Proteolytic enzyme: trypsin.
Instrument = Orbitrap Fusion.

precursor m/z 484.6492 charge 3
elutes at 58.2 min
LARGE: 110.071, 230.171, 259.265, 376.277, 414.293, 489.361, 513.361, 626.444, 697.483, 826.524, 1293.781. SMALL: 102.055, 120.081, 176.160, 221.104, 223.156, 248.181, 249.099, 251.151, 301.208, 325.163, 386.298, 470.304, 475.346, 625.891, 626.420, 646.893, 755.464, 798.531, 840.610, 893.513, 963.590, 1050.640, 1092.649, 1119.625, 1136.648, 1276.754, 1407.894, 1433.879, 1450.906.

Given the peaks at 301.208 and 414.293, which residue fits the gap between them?
A residue mass of 113.084, that of leucine or isoleucine (L/I), matches the observed gap of 113.085.

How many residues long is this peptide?
9 residues long.

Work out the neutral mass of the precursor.
Take the m/z, subtract 1.00728, multiply what remains by 3, and you get 1450.926 Da.

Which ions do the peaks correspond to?
376.28,y_1
489.36,y_2
626.42,y_3
755.46,y_4
301.21,b_1
414.29,b_2
513.36,b_3
626.44,b_4
697.48,b_5
826.52,b_6
963.59,b_7
386.30,a_2
798.53,a_6
223.16,internal HL-CO
251.15,internal HL
102.06,immonium E
110.07,immonium H
230.17,cleaved tag

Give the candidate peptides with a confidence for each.
1) (tmt)-AIVLAEHLK(tmt) (prob. 0.99)

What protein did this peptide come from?
Guanylate kinase (gmk, O34328), residues 181 to 189.